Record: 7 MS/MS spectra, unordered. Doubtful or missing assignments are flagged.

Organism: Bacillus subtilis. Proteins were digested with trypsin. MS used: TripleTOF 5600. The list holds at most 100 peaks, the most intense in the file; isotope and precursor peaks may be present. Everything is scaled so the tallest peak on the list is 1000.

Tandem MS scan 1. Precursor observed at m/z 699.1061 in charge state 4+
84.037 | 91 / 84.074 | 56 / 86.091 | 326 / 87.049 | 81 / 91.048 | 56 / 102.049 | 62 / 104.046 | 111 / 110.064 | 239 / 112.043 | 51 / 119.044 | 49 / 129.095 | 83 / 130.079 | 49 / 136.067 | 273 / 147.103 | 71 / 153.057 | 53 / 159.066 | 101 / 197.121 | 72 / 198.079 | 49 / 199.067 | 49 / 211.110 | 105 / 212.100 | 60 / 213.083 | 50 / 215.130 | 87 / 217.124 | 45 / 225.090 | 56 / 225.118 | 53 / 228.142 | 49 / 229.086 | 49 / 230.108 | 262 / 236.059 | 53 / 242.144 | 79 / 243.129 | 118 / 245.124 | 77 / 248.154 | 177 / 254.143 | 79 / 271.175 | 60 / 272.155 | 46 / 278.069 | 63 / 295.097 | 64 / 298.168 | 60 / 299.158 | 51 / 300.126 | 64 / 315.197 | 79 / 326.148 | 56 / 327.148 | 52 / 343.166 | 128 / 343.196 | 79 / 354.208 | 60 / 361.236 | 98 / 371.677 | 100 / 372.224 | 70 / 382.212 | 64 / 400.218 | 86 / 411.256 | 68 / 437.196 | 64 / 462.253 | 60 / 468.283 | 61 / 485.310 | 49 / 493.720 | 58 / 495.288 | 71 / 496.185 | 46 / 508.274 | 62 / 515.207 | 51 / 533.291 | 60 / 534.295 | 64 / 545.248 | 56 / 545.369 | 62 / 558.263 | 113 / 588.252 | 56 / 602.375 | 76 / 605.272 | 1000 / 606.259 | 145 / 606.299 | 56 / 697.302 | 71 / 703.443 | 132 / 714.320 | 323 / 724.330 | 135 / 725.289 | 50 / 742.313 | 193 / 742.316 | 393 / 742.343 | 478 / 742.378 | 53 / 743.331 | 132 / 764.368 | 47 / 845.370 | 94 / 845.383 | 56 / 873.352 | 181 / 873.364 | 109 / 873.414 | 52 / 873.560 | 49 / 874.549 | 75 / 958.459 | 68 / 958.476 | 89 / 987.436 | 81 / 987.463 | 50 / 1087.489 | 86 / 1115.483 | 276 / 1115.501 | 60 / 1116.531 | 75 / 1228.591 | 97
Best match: ARDFDHMLEIANNTEYGLTGALLTK [90%]
Formula: C122H193N33O40S | Intensity explained: 27% | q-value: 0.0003 | Protein's organism: Bacillus subtilis | Observed mass: 2792.395 Da
Explained peaks: 228.142 = b2 | 326.148 = b3-NH3 | 343.166 = b3 | 437.196 = b7 2+ | 493.720 = b8 2+ | 545.369 = y5 | 558.263 = b9 2+ | 588.252 = b5-NH3 | 605.272 = b5 | 703.443 = y7 | 724.330 = b6-H2O | 725.289 = b6-NH3 | 742.316 = b6 | 764.368 = b13 2+ | 873.364 = b7 | 873.560 = y9 | 1087.489 = b19-H2O 2+ | 1115.501 = b9 | 1116.531 = b20-NH3 2+ | 1228.591 = b10

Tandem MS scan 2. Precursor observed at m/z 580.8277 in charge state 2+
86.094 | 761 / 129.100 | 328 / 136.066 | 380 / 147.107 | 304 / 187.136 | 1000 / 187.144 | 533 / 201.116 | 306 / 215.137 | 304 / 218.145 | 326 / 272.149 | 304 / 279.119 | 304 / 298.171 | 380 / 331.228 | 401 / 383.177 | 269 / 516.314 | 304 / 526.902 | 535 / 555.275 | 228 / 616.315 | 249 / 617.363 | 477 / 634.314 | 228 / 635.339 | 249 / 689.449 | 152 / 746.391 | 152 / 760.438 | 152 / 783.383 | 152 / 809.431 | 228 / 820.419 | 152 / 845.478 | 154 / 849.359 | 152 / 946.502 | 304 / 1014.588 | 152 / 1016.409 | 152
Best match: TLTVETGQLAK [99%]
Formula: C50H89N13O18 | Intensity explained: 44% | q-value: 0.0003 | Protein's organism: Bacillus subtilis | Observed mass: 1159.641 Da
Explained peaks: 86.094 = L/I immonium | 129.100 = y1-H2O | 187.144 = a2 | 215.137 = b2 | 218.145 = y2 | 298.171 = b3-H2O | 331.228 = y3 | 516.314 = y5 | 617.363 = y6 | 746.391 = y7 | 845.478 = y8 | 946.502 = y9

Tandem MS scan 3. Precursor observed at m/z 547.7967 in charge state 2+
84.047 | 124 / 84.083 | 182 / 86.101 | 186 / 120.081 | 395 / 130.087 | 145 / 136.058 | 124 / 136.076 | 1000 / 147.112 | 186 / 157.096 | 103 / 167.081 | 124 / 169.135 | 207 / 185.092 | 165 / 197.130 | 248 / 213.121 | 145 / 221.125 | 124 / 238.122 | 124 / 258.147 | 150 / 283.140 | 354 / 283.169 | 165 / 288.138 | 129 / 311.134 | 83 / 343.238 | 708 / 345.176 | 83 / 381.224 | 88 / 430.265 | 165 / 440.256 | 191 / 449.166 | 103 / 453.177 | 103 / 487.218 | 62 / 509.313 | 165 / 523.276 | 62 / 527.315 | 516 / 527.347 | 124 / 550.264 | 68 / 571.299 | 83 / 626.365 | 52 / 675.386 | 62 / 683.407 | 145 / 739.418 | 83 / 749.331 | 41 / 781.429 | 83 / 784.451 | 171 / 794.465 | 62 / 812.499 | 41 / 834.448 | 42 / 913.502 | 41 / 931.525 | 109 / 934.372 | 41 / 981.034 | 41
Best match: YFTGVPSPVK [99%]
Formula: C53H79N11O14 | Intensity explained: 58% | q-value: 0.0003 | Protein's organism: Bacillus subtilis | Observed mass: 1093.579 Da
Explained peaks: 120.081 = F immonium | 130.087 = y1-NH3 | 136.076 = Y immonium | 147.112 = y1 | 157.096 = internal GV | 167.081 = internal PS-H2O | 185.092 = internal PS | 283.140 = a2 | 311.134 = b2 | 343.238 = y3 | 430.265 = y4 | 509.313 = y5-H2O | 527.315 = y5 | 550.264 = b5-H2O | 683.407 = y7 | 784.451 = y8 | 913.502 = y9-H2O | 931.525 = y9

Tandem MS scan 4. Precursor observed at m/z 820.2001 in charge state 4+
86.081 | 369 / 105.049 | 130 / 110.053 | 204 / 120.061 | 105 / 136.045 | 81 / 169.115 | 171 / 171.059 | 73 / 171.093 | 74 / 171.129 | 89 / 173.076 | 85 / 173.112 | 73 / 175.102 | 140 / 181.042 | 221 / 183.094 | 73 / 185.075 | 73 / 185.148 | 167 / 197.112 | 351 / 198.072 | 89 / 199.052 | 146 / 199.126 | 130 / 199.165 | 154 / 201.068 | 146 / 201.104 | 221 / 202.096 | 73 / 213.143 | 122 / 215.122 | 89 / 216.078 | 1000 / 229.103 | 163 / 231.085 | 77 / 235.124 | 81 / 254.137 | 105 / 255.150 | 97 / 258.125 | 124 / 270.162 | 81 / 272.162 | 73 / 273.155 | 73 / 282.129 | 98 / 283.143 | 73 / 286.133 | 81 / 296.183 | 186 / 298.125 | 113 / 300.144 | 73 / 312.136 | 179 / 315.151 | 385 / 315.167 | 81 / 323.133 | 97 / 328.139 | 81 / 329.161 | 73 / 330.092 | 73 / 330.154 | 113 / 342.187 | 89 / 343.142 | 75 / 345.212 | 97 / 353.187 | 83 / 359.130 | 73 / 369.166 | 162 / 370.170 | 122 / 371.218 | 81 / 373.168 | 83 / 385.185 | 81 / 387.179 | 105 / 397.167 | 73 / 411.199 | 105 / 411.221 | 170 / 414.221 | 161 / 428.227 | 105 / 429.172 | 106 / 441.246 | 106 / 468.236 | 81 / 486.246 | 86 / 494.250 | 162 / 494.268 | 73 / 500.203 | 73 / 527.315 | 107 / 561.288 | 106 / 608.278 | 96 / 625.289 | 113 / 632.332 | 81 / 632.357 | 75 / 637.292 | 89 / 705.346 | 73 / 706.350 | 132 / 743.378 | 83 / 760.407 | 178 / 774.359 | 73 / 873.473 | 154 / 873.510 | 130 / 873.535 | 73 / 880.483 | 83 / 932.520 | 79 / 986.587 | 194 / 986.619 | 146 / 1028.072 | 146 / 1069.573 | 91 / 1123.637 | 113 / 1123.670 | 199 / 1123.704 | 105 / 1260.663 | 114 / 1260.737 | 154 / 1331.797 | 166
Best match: SQVVLIDITGVPVVDT[Phospho]MVAHHIIQASEAVR [30%]; or SQVVLIDIT[Phospho]GVPVVDTMVAHHIIQASEAVR [25%]; or S[Phospho]QVVLIDITGVPVVDTMVAHHIIQASEAVR [5%]; or another sequence or form [40%]
The site of the modification is ambiguous.
Observed mass: 3276.771 Da
Explained peaks for the first candidate: 173.112 = y3 2+ | 315.167 = b3 | 428.227 = y8-H2O 2+ | 527.315 = b5 | 561.288 = y5 | 632.332 = y6 | 743.378 = y7-NH3 | 873.473 = y8 | 1260.663 = y11

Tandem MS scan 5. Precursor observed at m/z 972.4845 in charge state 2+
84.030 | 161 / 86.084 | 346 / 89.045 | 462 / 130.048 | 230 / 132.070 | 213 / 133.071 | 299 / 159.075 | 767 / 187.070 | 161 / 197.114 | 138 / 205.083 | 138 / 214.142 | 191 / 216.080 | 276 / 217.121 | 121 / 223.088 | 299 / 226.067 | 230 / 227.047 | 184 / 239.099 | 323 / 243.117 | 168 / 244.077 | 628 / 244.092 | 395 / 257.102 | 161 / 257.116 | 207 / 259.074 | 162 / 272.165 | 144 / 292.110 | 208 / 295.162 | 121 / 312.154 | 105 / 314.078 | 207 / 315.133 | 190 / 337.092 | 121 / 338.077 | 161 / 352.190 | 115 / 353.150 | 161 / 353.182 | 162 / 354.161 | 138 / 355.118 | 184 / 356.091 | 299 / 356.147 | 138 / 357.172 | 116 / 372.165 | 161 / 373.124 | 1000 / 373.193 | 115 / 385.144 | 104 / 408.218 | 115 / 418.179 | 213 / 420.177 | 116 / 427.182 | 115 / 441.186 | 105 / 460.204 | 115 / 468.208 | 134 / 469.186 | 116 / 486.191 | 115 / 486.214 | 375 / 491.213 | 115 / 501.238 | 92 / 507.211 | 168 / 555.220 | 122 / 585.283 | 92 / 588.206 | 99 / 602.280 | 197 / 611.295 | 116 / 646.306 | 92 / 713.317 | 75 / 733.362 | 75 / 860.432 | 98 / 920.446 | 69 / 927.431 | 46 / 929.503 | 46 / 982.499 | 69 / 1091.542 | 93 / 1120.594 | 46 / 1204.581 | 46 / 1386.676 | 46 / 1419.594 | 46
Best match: NEELVSYQQLMAGWIY [90%]
Formula: C89H130N20O27S | Intensity explained: 11% | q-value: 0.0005 | Protein's organism: Bacillus subtilis | Observed mass: 1942.954 Da
Explained peaks: 244.092 = b2 | 295.162 = y2 | 355.118 = b3-H2O | 468.208 = b4-H2O | 469.186 = b4-NH3 | 486.214 = b4 | 585.283 = b5 | 1204.581 = b10

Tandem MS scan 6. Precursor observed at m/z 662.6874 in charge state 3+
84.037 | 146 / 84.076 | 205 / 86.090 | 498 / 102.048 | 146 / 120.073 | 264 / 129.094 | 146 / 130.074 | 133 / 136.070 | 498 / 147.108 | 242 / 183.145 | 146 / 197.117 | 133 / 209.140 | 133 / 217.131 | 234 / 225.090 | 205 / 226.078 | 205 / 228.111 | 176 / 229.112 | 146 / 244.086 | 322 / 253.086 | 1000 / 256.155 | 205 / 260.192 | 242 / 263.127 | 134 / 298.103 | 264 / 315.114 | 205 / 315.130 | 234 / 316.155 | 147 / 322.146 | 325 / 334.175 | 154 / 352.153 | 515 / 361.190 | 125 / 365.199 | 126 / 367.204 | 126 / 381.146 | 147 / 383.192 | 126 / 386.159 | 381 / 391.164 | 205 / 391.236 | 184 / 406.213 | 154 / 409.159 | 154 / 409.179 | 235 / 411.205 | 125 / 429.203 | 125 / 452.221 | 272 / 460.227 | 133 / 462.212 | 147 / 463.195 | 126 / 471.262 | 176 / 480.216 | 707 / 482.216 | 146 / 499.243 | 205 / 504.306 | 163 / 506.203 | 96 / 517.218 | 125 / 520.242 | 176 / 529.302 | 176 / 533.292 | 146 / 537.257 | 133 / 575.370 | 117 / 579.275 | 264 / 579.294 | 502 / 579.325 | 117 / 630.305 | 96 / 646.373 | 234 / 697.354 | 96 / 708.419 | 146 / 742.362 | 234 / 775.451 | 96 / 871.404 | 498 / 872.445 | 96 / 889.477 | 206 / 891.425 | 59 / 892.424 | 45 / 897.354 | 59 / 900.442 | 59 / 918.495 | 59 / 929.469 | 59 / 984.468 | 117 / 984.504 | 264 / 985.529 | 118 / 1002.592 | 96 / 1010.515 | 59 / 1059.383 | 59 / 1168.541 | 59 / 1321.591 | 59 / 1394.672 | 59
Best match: DHVGAVYELLNEAAIMIK [99%]
Formula: C89H144N22O27S | Intensity explained: 30% | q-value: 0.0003 | Protein's organism: Bacillus subtilis | Observed mass: 1985.040 Da
Explained peaks: 260.192 = y2 | 315.130 = internal NEA | 334.175 = internal AVY | 352.153 = b3 | 391.164 = b4-H2O | 391.236 = y3 | 409.179 = b4 | 452.221 = a5 | 462.212 = b5-H2O | 480.216 = b5 | 579.294 = b6 | 697.354 = b13-H2O 2+ | 742.362 = b7 | 775.451 = y7 | 871.404 = b8 | 872.445 = y8-NH3 | 889.477 = y8 | 984.468 = b9 | 985.529 = y9-NH3 | 1394.672 = b13-NH3

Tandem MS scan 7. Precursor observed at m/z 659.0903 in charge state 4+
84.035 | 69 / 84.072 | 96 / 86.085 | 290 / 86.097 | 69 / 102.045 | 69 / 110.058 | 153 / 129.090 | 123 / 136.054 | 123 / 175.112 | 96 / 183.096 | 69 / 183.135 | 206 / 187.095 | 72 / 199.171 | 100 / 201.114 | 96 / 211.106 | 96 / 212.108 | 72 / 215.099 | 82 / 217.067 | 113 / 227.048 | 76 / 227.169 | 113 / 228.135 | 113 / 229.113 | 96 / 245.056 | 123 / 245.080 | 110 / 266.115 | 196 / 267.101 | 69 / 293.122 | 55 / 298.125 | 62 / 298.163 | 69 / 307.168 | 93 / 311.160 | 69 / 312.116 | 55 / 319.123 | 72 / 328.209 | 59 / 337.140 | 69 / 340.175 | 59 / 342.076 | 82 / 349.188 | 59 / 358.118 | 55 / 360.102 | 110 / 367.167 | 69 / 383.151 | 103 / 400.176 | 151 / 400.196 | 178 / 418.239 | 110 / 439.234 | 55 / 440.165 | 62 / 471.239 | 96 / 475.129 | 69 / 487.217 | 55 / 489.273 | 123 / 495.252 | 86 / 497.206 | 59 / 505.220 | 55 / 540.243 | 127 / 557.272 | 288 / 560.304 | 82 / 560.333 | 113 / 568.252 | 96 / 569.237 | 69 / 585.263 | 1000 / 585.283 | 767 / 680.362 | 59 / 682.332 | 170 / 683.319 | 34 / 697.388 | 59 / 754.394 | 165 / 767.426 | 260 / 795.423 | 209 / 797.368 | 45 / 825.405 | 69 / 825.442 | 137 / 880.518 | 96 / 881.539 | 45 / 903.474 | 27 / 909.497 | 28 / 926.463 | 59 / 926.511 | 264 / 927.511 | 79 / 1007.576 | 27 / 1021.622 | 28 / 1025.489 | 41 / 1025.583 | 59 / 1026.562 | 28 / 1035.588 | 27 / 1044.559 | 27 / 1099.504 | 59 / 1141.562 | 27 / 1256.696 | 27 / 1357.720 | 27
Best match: ARGDANPILLIDEDDVTAGHAASVGR [90%]
Formula: C110H181N35O40 | Intensity explained: 28% | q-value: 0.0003 | Protein's organism: Bacillus subtilis | Observed mass: 2632.332 Da
Explained peaks: 86.097 = L/I immonium | 201.114 = y4-NH3 2+ | 349.188 = y7 2+ | 360.102 = internal DED | 400.196 = b4 | 418.239 = y4 | 471.239 = b5 | 475.129 = internal DEDD | 489.273 = y5 | 560.304 = y6 | 568.252 = b6-NH3 | 585.283 = b6 | 680.362 = y7-NH3 | 682.332 = b7 | 697.388 = y7 | 754.394 = y8 | 795.423 = b8 | 825.442 = y9 | 926.463 = y10